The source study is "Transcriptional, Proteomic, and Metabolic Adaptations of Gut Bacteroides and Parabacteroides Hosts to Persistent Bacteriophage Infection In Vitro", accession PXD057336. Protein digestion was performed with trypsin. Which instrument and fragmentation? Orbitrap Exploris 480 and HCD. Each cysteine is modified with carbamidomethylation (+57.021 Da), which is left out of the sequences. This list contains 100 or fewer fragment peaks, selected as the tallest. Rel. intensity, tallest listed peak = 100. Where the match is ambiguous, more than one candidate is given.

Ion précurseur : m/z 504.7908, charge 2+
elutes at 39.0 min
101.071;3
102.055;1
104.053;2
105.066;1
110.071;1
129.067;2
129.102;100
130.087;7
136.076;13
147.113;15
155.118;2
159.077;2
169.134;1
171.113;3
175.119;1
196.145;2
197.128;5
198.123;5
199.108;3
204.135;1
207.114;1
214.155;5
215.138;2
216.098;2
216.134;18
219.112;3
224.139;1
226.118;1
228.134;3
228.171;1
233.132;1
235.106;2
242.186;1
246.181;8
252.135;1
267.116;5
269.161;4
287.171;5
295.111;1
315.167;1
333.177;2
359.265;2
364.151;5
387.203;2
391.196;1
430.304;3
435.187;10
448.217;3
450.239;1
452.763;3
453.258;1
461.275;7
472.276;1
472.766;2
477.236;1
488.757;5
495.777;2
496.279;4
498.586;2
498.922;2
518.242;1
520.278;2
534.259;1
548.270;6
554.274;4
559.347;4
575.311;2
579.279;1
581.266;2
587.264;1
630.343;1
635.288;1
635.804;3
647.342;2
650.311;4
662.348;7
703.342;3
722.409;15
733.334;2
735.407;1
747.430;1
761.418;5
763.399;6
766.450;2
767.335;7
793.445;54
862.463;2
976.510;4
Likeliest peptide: SKAYEAIVK
Conf.: near certain
Elemental formula: C46H77N11O14
Monoisotopic mass: 1007.5651 Da
Error: +1.9 ppm
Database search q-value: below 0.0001
Observed mass: 1007.567 Da
Stretches of unproven order: none
Peak assignments: E immonium = 102.055, y_1-H2O = 129.102, y_1-NH3 = 130.087, Y immonium = 136.076, y_1 = 147.113, b_2-H2O = 198.123, b_2-NH3 = 199.108, internal AY-CO = 207.114, b_2 = 216.134, y_2-H2O = 228.171, internal AY = 235.106, y_2 = 246.181, b_3-H2O = 269.161, b_3 = 287.171, y_3 = 359.265, internal AYE = 364.151, y_4 = 430.304, internal AYEA = 435.187, b_4 = 450.239, y_8-NH3++ = 452.763, y_8++ = 461.275, internal YEAI = 477.236, precursor-NH3++ = 496.279, y_5 = 559.347, b_5 = 579.279, b_6 = 650.311, y_6 = 722.409, a_7 = 735.407, b_7 = 763.399, y_7 = 793.445, b_8 = 862.463
Likely interfering peptide: QIYMSQVSNKGEK (3+, m/z 504.59): y_3 = 333.177, y_5 = 575.311, y_6 = 662.348, y_7 = 761.418, y_9 = 976.510